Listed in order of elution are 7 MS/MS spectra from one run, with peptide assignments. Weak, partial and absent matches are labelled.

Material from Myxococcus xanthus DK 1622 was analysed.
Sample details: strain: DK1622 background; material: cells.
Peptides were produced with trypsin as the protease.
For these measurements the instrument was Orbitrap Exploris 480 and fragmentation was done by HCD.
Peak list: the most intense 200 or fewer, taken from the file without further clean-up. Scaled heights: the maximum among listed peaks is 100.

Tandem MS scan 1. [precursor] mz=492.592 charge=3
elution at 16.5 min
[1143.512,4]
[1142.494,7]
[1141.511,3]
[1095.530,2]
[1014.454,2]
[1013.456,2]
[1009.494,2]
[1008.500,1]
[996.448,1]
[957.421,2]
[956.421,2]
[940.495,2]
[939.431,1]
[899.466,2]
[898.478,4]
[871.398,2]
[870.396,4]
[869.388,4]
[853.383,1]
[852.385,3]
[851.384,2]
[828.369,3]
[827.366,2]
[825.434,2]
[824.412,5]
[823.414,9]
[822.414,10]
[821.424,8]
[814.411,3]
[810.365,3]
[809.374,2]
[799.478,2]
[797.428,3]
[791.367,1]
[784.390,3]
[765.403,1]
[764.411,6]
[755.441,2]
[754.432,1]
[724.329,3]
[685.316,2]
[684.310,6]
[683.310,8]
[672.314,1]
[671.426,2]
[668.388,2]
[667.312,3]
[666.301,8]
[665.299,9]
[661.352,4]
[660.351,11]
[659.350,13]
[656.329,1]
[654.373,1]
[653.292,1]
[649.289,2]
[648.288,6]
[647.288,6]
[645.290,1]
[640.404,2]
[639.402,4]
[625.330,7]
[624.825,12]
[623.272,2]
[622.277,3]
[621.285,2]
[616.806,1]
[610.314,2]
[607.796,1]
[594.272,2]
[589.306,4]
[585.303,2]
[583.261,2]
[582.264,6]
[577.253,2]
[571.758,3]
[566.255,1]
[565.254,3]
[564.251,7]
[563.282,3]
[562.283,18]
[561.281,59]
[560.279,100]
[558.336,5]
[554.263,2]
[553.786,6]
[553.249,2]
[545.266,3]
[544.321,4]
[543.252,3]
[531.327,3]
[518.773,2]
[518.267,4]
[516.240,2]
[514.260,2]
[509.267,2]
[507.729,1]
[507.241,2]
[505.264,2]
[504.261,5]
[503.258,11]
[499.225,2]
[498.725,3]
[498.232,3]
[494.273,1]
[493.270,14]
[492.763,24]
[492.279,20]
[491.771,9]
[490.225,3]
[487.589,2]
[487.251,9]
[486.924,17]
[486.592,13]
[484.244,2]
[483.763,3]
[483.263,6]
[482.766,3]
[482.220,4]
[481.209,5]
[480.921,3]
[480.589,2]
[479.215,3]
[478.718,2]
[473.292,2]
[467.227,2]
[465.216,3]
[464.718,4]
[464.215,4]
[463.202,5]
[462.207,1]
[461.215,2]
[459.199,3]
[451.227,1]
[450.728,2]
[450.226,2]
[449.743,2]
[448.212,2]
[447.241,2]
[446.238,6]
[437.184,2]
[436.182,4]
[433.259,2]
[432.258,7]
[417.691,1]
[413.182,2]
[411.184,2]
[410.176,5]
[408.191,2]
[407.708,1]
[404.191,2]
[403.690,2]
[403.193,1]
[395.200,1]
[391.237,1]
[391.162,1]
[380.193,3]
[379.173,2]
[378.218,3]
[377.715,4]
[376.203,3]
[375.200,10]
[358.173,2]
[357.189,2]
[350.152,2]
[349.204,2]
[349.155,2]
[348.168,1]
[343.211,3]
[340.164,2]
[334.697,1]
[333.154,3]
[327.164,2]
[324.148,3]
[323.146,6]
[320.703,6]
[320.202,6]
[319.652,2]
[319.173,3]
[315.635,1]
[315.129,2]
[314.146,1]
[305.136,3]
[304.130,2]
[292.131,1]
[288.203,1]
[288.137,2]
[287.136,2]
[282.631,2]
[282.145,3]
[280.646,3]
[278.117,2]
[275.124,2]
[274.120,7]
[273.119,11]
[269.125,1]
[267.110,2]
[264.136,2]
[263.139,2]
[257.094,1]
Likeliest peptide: QVAAAHTEHVLGSR, strong, 90%
Bonds covered: 10 of 13
Protein: Rhs element Vgr family protein (MXAN_5573, Q1D0W1)
Fragment matches: 280.646 b6-H2O++ | 282.145 b3-NH3 | 319.173 y3 | 334.697 y6++ | 432.258 y4 | 433.259 y4 iso1 | 449.743 y8++ | 464.718 b9-NH3++ | 465.216 b9-NH3++ iso1 | 486.592 p-H2O+++ | 486.924 p-NH3+++ | 509.267 y9-H2O++ | 514.260 b10-NH3++ | 518.267 y9++ | 518.773 y9++ iso1 | 531.327 y5 | 545.266 y10-NH3++ | 553.786 y10++ | 589.306 y11++ | 624.825 y12++ | 625.330 y12++ iso1 | 668.388 y6 | 791.367 b8-NH3 | 797.428 y7 | 898.478 y8

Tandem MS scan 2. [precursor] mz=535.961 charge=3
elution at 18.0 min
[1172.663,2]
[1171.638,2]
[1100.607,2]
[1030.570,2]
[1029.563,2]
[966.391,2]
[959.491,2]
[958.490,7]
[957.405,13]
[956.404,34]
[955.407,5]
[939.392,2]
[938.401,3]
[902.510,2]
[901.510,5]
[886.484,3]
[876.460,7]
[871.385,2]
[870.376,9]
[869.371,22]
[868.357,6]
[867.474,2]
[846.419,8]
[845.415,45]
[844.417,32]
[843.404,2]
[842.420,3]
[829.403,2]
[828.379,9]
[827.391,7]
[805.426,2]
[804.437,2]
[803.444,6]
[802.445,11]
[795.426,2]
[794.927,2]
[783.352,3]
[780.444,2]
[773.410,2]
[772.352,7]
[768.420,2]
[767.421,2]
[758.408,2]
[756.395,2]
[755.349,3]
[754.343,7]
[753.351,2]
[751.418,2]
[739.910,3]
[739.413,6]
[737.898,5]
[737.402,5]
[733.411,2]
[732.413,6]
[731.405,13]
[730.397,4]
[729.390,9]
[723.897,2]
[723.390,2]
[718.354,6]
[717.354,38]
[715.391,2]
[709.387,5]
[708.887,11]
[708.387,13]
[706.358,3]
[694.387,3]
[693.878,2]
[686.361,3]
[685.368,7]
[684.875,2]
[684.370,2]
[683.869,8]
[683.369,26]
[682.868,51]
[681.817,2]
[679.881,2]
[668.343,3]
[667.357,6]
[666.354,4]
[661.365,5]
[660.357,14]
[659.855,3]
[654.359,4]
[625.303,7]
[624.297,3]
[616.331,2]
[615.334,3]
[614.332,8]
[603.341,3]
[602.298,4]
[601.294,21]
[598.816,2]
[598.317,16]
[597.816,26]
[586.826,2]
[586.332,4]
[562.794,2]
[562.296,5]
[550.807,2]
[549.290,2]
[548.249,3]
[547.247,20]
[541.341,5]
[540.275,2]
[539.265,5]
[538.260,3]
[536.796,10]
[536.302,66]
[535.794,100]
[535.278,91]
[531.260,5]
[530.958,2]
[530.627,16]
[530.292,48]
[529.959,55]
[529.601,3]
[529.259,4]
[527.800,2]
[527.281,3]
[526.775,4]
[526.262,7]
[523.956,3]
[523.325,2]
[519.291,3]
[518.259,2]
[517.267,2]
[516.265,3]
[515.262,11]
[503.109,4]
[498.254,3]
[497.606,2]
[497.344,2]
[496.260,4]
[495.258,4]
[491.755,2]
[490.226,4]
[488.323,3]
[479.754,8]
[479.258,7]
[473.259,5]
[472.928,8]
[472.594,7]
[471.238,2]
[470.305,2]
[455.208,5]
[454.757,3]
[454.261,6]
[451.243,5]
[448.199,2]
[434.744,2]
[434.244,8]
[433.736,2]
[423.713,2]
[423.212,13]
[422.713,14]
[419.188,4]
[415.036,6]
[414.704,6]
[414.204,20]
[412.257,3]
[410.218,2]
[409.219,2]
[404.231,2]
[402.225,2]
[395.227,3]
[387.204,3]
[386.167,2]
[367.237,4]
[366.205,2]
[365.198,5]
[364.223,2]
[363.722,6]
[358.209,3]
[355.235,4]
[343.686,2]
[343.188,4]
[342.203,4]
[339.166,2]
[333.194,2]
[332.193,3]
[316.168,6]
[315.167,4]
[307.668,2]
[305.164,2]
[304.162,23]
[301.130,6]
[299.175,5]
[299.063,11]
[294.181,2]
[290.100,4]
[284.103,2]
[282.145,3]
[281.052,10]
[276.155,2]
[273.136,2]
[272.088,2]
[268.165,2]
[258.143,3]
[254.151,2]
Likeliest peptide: QLGIATDRPRPPTSP, very strong, 99%
Bonds covered: 10 of 14
Protein: Non-ribosomal peptide synthetase/polyketide synthase (MXAN_3779, Q1D5W2)
Fragment matches: 282.145 b3-NH3 | 299.175 b3 | 355.235 LGIA internal | 395.227 b4-NH3 | 412.257 b4 | 454.261 y8++ | 498.254 y5 | 529.959 p-H2O+++ | 530.292 p-H2O+++ iso1 | 530.627 p-H2O+++ iso2 | 530.958 p-H2O+++ iso3 | 562.296 y10++ | 562.794 y10++ iso1 | 597.816 y11++ | 598.317 y11++ iso1 | 598.816 y11++ iso2 | 603.341 b11++ | 654.359 y6 | 682.868 y13++ | 683.369 y13++ iso1 | 683.869 y13++ iso2 | 684.370 y13++ iso3 | 693.878 b13-NH3++ | 737.402 b14-NH3++ | 737.898 b14-NH3++ iso1 | 739.413 y14++ | 739.910 y14++ iso1 | 751.418 y7 | 803.444 p++

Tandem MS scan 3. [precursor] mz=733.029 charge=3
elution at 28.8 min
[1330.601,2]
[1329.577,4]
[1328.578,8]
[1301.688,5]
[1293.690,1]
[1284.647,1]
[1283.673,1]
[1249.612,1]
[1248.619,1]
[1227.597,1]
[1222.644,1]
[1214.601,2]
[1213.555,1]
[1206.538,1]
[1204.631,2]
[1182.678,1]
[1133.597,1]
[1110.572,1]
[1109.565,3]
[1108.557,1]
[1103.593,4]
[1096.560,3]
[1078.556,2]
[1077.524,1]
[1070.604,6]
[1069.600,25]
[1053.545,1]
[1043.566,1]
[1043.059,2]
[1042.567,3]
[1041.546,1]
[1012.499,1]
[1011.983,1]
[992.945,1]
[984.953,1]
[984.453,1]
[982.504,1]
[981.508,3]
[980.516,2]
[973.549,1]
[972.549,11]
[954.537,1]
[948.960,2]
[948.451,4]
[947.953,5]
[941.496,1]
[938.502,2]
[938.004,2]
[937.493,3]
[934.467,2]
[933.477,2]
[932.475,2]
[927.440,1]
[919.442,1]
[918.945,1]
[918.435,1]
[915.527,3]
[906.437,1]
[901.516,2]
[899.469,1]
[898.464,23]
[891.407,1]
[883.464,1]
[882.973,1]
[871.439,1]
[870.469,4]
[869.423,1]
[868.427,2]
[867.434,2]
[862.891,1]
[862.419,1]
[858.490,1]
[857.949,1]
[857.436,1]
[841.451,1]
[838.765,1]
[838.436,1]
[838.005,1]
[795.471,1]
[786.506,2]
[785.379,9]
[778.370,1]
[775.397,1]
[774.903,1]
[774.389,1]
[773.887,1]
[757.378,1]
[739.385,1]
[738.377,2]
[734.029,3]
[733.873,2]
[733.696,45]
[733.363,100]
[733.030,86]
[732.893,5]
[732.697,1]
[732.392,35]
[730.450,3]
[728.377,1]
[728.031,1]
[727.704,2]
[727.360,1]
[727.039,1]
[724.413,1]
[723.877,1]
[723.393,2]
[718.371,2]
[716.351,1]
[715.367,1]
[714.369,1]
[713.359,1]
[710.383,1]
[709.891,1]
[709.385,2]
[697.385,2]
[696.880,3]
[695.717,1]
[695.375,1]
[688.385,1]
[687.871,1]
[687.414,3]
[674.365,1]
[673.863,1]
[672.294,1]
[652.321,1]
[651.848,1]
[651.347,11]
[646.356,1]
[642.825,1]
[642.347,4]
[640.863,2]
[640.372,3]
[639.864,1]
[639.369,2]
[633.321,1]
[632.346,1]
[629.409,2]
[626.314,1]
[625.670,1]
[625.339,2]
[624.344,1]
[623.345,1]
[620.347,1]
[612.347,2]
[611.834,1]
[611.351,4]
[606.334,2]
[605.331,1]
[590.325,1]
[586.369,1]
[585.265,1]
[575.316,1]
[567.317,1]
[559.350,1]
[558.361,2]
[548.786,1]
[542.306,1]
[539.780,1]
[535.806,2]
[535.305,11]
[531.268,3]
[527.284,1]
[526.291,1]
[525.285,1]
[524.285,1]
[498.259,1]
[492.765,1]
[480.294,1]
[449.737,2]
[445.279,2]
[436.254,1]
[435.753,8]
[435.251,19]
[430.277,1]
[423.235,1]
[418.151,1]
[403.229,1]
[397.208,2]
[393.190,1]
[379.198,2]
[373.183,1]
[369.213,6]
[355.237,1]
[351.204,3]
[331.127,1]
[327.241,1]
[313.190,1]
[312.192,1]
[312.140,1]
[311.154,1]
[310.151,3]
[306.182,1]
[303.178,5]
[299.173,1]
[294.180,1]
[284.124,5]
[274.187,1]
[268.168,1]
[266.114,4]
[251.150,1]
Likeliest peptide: VLMLGDFTGQEDARPLEQR with a sodium ion in place of a proton (+21.982 Da) (unlocalised), weak, 40%
Fragment matches: 303.178 y2 | 435.251 y7++ | 435.753 y7++ iso1 | 436.254 y7++ iso2 | 492.765 y8++ | 625.339 y5-NH3 | 727.360 p-NH3+++ | 733.030 p+++ | 733.363 p+++ iso1 | 733.696 p+++ iso2 | 734.029 p+++ iso3 | 773.887 y13++ | 774.389 y13++ iso1 | 778.370 b14++ | 918.435 y16-H2O++ | 927.440 y16++ | 947.953 b17++ | 948.451 b17++ iso1 | 948.960 b17++ iso2 | 984.453 y17-NH3++ | 984.953 y17-NH3++ iso1 | 1011.983 b18++ | 1213.555 b11 | 1328.578 b12 | 1329.577 b12 iso1

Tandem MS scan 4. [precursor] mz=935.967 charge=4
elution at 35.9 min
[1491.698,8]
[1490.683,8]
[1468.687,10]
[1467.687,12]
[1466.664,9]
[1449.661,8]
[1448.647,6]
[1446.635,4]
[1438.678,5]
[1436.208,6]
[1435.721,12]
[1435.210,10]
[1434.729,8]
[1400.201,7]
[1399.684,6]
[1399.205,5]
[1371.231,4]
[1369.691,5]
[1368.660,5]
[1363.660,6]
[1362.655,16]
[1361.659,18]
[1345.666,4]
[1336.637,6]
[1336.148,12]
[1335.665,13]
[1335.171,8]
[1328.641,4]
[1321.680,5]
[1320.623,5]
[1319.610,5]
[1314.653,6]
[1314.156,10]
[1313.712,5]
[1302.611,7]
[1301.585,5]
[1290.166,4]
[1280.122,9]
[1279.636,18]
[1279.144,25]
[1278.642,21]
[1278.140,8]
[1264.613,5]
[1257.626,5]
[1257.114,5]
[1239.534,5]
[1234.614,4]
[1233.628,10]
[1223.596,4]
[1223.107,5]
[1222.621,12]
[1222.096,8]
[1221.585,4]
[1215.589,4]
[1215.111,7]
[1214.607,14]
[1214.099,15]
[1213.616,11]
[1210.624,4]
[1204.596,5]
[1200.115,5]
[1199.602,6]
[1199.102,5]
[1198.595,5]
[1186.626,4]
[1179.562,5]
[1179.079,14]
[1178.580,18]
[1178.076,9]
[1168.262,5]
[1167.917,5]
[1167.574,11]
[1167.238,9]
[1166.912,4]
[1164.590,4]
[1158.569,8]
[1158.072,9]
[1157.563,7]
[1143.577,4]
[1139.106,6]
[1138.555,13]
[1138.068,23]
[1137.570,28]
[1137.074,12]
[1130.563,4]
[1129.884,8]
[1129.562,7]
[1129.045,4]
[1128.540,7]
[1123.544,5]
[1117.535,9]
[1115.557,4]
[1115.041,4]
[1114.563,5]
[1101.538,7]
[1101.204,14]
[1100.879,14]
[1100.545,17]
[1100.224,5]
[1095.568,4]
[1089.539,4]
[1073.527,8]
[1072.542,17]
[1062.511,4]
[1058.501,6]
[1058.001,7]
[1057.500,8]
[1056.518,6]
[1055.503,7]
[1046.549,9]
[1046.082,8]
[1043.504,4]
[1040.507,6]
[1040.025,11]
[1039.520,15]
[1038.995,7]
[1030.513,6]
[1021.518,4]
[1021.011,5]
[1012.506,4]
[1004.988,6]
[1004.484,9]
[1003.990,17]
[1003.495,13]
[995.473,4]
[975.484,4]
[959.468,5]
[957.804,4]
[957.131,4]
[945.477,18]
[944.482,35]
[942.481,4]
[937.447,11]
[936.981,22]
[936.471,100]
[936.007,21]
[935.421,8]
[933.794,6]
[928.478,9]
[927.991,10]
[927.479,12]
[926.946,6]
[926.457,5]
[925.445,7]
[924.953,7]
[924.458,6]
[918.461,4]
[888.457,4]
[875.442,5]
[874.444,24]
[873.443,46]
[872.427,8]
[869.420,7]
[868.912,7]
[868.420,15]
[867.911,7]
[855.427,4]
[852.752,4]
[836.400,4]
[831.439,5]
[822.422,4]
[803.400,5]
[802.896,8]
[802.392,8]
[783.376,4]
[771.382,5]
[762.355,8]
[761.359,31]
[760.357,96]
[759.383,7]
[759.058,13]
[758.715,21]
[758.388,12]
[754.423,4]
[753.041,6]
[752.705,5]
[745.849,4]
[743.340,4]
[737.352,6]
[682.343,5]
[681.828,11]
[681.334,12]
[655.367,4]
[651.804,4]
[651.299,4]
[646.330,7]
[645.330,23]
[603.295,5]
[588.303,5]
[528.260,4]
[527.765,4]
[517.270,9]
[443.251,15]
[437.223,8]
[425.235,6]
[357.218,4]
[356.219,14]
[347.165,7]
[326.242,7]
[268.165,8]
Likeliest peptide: LELSPSVAAEMTAHQLHPALLDAC[Carbamidomethyl]LQAIN[Deamidated]GAGLGDR, strong, 90%
Bonds covered: 15 of 35
Protein: Polyketide synthase (MXAN_4528, Q1D3S7)
Fragment matches: 347.165 y3 | 356.219 b3 | 425.235 b4-H2O | 437.223 y9++ | 443.251 b4 | 517.270 y5 | 527.765 y11-H2O++ | 528.260 y11-NH3++ | 588.303 y6 | 645.330 y7 | 646.330 y7 iso1 | 743.340 y8-NH3 | 760.357 y8 | 761.359 y8 iso1 | 762.355 y8 iso2 | 783.376 b15++ | 852.752 b24+++ | 855.427 y9-H2O | 873.443 y9 | 874.444 y9 iso1 | 875.442 y34++++ | 944.482 y10 | 945.477 y10 iso1 | 1055.503 y11-NH3 | 1072.542 y11 | 1100.224 y32+++ | 1128.540 b11 | 1143.577 y22-H2O++ | 1166.912 y34+++ | 1167.238 y34+++ iso1 | 1167.574 y34+++ iso2 | 1167.917 y34+++ iso3 | 1198.595 b23++ | 1199.102 b23++ iso1 | 1199.602 b23++ iso2 | 1278.642 b24++ | 1279.144 b24++ iso1 | 1279.636 b24++ iso2 | 1328.641 y13-NH3 | 1335.171 b25++ | 1335.665 b25++ iso1 | 1345.666 y13 | 1399.205 b26++ | 1399.684 y14-NH3 | 1434.729 b27++

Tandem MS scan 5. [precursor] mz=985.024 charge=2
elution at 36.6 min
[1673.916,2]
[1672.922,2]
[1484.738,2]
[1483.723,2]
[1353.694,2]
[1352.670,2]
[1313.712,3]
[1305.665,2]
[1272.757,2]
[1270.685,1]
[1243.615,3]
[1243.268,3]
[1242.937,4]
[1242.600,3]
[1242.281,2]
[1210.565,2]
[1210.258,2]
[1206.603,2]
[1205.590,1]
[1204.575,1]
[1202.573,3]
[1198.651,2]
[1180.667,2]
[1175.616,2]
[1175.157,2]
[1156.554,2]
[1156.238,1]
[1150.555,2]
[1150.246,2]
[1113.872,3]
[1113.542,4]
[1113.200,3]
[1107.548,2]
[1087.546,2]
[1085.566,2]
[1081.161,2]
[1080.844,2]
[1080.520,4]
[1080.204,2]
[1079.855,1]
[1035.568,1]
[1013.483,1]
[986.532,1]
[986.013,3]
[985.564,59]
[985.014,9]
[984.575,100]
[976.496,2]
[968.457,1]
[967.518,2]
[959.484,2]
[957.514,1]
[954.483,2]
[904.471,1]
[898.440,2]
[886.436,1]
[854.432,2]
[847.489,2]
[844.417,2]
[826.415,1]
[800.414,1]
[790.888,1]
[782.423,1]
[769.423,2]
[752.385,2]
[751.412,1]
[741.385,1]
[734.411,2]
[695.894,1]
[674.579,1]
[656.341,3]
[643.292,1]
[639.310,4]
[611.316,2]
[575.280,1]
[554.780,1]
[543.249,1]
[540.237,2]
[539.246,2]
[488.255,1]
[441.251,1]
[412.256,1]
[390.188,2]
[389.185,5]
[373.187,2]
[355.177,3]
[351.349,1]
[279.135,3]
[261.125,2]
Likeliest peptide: LSQNNVLLQLEHISTYP, strong, 90%
Bonds covered: 5 of 16
Protein: carbonic anhydrase (cynT, Q1D328)
Fragment matches: 261.125 y2-H2O | 279.135 y2 | 639.310 b6-NH3 | 656.341 b6 | 751.412 b7-H2O | 769.423 b7 | 959.484 y8 | 1087.546 y9 | 1313.712 y11 | 1672.922 b15-H2O | 1673.916 b15-H2O iso1

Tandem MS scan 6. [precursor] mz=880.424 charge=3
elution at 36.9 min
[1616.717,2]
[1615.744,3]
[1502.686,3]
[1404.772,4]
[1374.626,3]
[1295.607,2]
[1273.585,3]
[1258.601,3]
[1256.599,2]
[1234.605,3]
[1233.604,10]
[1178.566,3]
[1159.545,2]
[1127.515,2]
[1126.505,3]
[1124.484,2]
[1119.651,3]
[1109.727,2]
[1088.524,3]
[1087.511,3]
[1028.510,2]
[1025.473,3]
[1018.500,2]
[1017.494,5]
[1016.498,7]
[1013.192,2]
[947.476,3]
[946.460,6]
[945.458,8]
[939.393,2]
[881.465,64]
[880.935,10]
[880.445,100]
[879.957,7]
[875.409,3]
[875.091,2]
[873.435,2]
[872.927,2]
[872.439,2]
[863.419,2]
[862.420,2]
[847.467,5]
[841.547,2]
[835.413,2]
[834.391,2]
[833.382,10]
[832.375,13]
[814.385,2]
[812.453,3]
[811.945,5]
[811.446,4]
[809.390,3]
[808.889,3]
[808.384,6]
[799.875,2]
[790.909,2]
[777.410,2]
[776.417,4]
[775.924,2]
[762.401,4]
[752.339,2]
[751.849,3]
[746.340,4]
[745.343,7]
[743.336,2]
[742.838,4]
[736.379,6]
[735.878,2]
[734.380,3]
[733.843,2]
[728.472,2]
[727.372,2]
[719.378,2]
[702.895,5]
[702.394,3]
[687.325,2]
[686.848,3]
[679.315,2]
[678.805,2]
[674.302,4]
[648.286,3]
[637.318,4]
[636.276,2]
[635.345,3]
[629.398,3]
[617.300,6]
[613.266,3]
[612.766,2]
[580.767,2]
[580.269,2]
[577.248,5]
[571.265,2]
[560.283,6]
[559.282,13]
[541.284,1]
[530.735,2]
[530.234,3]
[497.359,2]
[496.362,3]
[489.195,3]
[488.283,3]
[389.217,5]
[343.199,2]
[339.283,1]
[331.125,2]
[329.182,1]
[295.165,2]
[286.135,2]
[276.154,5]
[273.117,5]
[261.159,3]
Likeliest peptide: SGQVATDHTGATFTQLFSANTDLSGL, strong, 90%
Bonds covered: 8 of 25
Protein: Pentapeptide repeat protein (MXAN_5913, Q1CZX3)
Fragment matches: 273.117 b3 | 276.154 y3 | 678.805 b14-H2O++ | 679.315 b14-NH3++ | 742.838 b15-H2O++ | 743.336 b15-H2O++ iso1 | 751.849 b15++ | 799.875 b16-NH3++ | 808.384 b16++ | 808.889 b16++ iso1 | 809.390 b16++ iso2 | 872.927 b17-H2O++ | 873.435 b17-H2O++ iso1 | 1025.473 b11 | 1126.505 b12 | 1127.515 b12 iso1 | 1273.585 b13 | 1374.626 b14 | 1502.686 b15 | 1615.744 b16

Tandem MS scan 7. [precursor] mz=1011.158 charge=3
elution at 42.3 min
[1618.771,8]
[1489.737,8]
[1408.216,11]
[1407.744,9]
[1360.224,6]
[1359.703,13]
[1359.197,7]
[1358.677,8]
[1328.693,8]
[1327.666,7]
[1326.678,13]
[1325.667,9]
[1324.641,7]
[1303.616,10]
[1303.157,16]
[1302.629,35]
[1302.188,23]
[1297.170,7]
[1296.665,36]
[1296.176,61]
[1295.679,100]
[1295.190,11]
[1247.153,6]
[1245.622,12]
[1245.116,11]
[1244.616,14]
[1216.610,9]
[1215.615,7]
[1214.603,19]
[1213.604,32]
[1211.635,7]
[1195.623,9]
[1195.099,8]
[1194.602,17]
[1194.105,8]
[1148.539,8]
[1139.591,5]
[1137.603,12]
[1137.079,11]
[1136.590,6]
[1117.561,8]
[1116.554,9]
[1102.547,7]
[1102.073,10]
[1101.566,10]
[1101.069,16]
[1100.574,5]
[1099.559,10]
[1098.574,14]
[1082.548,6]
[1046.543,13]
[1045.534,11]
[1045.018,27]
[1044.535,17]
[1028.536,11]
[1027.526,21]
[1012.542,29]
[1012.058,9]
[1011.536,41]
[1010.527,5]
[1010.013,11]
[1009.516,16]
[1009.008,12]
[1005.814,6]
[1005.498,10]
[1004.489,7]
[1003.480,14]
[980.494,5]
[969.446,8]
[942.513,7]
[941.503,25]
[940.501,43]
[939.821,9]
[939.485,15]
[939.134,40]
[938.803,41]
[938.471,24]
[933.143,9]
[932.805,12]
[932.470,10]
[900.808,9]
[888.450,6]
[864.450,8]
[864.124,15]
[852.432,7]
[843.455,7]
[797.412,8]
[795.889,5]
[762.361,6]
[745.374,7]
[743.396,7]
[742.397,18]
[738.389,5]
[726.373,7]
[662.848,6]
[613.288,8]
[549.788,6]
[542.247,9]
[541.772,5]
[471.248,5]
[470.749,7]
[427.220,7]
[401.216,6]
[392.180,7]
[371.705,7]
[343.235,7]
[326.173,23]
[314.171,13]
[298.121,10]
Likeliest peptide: MSPIDTDALAGDLLEYIDASPTPYHAVR, very strong, 99%
Bonds covered: 18 of 27
Protein: M18 family aminopeptidase (MXAN_2382, Q1D9S1)
Fragment matches: 298.121 b3-H2O | 326.173 PID internal | 371.705 y6++ | 392.180 YID internal | 427.220 PIDT internal | 470.749 y8++ | 471.248 DLLE internal | 542.247 PIDTD internal | 549.788 y10++ | 613.288 PIDTDA internal | 742.397 y6 | 743.396 y6 iso1 | 745.374 y13++ | 843.455 y7 | 938.471 y26+++ | 938.803 y26+++ iso1 | 939.134 y26+++ iso2 | 940.501 y8 | 941.503 y8 iso1 | 942.513 y8 iso2 | 980.494 y17++ | 1005.498 p-NH3+++ | 1009.008 y18++ | 1009.516 y9-H2O | 1010.527 y9-H2O iso1 | 1027.526 y9 | 1028.536 y9 iso1 | 1044.535 y19++ | 1098.574 y10 | 1101.069 y20++ | 1101.566 y20++ iso1 | 1102.073 y20++ iso2 | 1136.590 y21++ | 1194.105 y22++ | 1194.602 y22++ iso1 | 1195.099 y22++ iso2 | 1213.604 y11 | 1214.603 y11 iso1 | 1215.615 y11 iso2 | 1216.610 y11 iso3 | 1244.616 y23++ | 1245.116 y23++ iso1 | 1245.622 y23++ iso2 | 1326.678 y12 | 1358.677 y25++ | 1489.737 y13 | 1618.771 y14